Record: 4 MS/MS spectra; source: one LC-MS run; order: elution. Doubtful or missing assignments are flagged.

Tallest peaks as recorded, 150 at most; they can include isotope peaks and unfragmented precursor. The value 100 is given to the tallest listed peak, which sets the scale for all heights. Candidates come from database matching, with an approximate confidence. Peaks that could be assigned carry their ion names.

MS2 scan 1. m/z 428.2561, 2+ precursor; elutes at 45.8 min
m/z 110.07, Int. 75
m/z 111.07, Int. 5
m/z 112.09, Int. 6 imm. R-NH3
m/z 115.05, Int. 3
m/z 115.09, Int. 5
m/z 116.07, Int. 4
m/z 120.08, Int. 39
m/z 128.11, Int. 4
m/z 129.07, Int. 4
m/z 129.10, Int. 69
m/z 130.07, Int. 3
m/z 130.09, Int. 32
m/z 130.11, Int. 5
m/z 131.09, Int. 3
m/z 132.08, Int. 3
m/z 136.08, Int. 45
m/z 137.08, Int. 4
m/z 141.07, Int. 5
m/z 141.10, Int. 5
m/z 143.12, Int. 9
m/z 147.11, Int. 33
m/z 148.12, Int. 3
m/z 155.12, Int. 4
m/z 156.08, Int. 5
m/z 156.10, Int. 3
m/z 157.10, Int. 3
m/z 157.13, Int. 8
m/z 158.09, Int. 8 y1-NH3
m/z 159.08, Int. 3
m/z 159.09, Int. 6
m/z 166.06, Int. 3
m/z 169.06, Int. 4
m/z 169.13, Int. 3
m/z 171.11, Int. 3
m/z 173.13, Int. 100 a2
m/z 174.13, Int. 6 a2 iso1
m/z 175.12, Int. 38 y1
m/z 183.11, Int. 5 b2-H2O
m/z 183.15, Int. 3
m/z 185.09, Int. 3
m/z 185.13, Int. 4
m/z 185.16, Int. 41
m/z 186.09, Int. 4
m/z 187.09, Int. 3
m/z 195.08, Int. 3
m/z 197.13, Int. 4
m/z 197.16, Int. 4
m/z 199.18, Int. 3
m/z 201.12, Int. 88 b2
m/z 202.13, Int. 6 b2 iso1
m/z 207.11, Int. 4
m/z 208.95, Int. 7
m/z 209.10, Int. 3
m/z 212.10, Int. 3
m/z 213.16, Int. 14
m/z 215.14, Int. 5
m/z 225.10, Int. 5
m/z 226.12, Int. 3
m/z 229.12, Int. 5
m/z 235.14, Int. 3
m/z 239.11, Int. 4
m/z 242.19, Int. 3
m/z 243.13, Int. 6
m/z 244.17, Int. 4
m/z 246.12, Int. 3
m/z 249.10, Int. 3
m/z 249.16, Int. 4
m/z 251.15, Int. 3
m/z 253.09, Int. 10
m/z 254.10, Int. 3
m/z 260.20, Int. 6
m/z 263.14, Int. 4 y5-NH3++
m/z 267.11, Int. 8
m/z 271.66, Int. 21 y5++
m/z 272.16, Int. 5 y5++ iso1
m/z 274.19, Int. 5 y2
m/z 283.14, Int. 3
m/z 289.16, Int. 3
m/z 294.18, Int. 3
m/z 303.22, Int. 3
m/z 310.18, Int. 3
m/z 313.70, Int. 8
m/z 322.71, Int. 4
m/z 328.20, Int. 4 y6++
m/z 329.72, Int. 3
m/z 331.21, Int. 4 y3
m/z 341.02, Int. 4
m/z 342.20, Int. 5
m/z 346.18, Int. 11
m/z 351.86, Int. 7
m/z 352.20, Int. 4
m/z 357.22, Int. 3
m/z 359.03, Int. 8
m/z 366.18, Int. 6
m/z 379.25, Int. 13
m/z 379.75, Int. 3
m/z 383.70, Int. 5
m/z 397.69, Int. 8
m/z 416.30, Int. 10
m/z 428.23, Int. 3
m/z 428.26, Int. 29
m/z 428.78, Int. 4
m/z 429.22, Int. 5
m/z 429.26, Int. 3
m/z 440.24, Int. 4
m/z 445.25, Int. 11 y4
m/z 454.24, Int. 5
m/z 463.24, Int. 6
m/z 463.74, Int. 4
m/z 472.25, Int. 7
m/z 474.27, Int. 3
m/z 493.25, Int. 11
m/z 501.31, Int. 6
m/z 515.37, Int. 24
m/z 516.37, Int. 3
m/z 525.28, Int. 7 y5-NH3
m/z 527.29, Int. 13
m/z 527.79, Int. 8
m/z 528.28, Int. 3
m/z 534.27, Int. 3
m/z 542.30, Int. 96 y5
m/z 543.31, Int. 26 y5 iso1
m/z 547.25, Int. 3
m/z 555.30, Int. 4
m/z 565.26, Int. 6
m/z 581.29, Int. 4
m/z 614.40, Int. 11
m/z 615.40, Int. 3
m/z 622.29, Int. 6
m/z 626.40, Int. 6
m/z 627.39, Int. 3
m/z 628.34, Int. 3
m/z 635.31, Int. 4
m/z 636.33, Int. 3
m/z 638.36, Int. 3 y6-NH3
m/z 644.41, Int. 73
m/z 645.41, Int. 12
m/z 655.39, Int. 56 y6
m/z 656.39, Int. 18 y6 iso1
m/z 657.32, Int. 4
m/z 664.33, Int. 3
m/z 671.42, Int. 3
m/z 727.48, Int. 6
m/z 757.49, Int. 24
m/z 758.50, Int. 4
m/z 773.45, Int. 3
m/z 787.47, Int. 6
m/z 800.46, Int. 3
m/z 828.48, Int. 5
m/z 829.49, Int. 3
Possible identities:
* TVLPNGVR (0.95)
Measured neutral mass: 854.498 Da
Further peaks fit a co-eluting peptide: KGDTYVEFGGGR, 3+, precursor 429.21. Ions: 289.16: y3 | 346.18: y4 | 493.25: y5 | 565.26: b5 | 622.29: y6 | 664.33: b6

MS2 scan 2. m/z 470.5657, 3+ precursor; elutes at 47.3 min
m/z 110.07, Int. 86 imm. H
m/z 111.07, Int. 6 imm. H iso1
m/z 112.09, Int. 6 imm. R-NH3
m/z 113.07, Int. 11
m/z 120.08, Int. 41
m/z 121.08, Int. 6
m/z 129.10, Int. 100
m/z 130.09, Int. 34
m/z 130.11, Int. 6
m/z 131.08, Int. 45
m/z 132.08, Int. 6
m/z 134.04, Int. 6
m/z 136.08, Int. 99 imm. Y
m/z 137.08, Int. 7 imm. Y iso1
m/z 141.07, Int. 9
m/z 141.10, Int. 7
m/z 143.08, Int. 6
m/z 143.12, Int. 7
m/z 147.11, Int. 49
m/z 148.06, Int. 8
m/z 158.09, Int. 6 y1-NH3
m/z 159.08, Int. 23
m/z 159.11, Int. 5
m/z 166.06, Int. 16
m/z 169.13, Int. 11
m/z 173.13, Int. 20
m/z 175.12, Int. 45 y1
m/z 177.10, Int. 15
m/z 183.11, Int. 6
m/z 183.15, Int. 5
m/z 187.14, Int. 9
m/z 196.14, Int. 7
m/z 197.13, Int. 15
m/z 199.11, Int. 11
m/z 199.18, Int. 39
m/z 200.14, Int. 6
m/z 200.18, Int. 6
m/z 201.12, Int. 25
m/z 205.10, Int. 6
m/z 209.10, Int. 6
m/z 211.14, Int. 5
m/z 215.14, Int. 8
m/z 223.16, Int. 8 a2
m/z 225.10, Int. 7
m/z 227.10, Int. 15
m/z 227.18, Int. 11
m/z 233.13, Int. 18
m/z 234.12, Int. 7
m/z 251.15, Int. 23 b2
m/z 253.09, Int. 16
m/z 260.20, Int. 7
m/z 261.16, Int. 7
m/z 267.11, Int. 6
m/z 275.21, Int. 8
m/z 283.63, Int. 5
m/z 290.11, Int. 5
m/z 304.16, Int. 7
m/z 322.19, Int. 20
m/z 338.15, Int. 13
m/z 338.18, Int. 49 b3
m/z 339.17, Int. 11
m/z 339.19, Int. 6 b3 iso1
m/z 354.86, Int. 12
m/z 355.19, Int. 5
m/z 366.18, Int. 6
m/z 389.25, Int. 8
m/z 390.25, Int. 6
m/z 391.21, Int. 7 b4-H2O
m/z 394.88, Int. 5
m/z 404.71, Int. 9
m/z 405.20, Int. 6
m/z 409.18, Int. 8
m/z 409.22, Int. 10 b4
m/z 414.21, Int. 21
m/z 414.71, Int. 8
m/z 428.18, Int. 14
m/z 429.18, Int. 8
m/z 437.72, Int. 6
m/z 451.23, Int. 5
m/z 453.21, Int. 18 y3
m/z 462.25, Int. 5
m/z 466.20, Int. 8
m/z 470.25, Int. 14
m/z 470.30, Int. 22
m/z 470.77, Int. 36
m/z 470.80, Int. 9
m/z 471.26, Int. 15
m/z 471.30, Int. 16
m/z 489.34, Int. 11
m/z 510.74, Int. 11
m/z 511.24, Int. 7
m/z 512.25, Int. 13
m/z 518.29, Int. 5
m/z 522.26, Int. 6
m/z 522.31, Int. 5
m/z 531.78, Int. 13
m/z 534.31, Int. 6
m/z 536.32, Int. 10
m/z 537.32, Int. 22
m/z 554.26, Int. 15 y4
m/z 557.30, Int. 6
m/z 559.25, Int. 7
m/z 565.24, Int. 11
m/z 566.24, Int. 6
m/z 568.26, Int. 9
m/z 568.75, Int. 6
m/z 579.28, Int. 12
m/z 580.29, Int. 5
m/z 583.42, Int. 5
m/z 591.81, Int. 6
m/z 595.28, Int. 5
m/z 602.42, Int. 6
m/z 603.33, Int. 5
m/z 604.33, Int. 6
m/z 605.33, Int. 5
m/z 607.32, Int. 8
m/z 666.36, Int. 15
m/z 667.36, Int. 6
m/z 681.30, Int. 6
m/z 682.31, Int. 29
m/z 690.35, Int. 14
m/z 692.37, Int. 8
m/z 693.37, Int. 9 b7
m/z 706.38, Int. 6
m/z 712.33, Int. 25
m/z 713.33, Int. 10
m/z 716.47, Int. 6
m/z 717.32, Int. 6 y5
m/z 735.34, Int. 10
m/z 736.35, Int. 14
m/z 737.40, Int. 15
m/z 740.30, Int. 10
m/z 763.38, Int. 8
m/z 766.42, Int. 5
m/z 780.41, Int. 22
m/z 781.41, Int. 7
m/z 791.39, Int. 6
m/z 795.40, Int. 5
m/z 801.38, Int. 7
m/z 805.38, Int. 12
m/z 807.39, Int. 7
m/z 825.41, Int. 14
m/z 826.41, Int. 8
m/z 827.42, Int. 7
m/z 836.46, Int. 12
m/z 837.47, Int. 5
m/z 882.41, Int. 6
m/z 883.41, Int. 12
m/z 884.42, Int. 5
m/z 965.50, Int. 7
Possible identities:
* IHSAIGNYTDYR (0.95)
Measured neutral mass: 1408.675 Da

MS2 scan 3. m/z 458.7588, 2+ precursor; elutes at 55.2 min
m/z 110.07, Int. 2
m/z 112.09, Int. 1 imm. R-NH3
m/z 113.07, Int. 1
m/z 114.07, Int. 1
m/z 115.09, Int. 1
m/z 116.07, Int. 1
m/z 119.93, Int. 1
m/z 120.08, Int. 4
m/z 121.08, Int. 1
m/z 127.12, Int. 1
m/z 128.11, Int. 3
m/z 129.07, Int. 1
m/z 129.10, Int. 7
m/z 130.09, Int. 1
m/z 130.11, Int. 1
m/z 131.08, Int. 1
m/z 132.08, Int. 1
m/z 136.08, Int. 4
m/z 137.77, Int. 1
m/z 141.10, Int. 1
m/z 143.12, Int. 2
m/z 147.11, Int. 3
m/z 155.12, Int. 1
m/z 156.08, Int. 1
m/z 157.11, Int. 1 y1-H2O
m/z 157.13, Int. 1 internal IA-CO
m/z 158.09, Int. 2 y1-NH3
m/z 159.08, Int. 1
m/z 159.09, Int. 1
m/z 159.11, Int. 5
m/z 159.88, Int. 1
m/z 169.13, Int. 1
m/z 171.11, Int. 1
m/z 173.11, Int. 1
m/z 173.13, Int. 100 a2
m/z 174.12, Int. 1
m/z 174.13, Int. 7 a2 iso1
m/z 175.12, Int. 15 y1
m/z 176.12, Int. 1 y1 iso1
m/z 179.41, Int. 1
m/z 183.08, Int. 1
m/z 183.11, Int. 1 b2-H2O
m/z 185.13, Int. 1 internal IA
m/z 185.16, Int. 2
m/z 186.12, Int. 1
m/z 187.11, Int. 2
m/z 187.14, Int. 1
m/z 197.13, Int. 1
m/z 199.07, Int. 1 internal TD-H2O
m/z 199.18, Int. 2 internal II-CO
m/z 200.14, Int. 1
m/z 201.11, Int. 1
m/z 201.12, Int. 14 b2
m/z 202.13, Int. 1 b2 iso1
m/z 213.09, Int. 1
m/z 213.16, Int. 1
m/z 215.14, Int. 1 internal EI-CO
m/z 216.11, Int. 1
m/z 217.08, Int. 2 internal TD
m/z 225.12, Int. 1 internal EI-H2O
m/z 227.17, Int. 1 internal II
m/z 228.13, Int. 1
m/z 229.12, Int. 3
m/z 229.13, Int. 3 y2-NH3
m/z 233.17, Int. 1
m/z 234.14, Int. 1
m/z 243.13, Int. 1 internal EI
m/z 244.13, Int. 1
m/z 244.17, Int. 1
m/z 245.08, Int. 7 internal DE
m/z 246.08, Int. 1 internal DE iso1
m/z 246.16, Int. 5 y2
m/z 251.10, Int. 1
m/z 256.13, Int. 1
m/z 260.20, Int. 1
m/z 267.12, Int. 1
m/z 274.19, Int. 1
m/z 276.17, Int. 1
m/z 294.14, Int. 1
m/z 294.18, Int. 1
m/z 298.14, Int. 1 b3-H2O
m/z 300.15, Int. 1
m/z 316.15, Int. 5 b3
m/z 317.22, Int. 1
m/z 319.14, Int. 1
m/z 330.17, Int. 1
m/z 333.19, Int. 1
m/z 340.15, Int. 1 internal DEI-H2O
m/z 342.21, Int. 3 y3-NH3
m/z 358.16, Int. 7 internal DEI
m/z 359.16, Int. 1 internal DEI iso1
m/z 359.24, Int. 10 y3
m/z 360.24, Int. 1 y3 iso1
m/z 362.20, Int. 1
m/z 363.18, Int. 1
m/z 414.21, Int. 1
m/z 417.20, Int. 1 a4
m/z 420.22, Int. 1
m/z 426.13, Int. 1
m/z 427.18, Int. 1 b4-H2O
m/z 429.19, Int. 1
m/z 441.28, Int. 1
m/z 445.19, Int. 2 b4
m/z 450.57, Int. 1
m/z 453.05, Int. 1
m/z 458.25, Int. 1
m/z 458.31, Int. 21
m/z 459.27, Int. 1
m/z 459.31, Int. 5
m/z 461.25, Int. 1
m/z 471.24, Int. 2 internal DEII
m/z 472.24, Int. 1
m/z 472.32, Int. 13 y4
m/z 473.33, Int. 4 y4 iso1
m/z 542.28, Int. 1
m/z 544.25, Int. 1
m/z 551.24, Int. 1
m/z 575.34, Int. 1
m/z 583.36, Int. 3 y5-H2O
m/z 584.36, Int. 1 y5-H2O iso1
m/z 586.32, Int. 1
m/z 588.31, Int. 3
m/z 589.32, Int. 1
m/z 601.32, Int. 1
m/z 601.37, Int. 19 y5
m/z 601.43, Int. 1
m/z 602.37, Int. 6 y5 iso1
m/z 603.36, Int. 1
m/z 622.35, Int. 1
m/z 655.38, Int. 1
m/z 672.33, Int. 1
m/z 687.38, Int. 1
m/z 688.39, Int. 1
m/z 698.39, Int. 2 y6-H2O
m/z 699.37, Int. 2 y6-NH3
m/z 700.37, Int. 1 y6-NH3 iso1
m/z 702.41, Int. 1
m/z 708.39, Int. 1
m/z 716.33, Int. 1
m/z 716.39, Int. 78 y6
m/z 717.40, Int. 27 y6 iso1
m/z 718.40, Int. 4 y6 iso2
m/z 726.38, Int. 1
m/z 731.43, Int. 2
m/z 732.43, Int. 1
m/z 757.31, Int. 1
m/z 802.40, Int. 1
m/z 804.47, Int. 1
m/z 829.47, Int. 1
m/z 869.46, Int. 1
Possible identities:
* VTDEIIAR (0.90)
Measured neutral mass: 915.503 Da

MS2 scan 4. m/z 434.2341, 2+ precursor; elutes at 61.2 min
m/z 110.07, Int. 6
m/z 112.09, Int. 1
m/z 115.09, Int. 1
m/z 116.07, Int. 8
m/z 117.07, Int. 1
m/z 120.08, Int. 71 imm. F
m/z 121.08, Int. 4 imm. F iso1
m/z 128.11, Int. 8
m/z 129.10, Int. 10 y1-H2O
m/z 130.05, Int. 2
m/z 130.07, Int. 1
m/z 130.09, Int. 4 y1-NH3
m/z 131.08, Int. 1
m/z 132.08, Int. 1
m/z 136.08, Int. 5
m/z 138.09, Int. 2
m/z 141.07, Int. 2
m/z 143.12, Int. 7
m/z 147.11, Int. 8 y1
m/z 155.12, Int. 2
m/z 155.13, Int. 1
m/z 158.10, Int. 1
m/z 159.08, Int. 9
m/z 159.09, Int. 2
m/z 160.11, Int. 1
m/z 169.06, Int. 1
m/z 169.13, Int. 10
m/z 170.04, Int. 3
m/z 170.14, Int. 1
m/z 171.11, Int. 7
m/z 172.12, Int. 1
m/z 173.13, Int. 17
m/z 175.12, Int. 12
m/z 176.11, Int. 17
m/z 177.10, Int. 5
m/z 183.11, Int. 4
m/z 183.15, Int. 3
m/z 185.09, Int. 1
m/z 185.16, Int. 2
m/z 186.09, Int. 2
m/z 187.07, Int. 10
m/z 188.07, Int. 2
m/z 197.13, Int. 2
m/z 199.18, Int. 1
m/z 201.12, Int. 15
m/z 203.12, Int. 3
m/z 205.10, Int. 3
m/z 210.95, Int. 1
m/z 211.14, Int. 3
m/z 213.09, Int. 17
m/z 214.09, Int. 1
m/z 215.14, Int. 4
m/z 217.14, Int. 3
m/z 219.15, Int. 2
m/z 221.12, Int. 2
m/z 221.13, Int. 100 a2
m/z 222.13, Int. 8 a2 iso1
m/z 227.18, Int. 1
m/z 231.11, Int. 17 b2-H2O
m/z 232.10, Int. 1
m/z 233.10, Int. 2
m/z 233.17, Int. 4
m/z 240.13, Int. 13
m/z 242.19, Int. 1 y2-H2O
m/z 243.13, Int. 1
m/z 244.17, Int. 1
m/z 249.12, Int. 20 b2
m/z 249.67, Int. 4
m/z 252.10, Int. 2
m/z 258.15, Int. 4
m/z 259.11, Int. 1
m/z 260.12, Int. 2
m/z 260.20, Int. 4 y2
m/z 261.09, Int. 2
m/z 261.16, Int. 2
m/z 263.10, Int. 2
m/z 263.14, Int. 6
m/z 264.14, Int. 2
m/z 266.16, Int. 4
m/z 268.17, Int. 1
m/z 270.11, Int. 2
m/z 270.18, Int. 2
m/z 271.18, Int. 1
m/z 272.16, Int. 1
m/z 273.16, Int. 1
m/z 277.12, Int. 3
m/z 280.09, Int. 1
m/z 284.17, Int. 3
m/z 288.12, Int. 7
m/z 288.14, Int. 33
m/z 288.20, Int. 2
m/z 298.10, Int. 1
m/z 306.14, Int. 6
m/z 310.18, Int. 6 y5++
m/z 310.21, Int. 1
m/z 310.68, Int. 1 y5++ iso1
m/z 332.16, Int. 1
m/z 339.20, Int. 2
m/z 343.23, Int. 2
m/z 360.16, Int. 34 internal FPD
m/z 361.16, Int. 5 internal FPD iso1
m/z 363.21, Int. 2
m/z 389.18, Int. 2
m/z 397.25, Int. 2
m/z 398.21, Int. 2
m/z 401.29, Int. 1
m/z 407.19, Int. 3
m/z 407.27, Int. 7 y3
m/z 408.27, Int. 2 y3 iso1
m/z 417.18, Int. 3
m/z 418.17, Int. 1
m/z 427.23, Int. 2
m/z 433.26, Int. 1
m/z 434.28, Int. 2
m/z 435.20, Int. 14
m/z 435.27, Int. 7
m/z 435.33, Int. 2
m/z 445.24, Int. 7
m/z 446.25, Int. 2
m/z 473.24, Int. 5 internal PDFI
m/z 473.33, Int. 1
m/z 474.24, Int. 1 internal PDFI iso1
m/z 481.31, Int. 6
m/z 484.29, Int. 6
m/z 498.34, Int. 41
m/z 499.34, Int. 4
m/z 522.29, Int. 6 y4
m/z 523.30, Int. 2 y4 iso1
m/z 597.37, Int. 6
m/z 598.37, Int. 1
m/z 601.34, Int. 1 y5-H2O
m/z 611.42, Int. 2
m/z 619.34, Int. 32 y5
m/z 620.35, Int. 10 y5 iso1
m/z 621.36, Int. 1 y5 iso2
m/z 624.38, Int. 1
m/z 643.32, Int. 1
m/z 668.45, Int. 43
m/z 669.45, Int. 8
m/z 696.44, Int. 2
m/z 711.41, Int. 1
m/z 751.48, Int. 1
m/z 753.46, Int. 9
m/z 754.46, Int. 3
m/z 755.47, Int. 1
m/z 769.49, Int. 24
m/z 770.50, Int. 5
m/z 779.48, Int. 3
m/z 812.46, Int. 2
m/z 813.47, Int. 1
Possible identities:
* TFPDFIK (0.75)
* none of these (0.25)
Measured neutral mass: 866.454 Da
Further peaks fit a co-eluting peptide: LMEITSLLHKN, 3+, precursor 433.58. Ions: 261.16: y2 | 398.21: y3 | 624.38: y5 | 711.41: y6 | 812.46: y7

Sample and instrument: The sample was digested using trypsin. Run on Orbitrap Exploris 480, fragmented with HCD.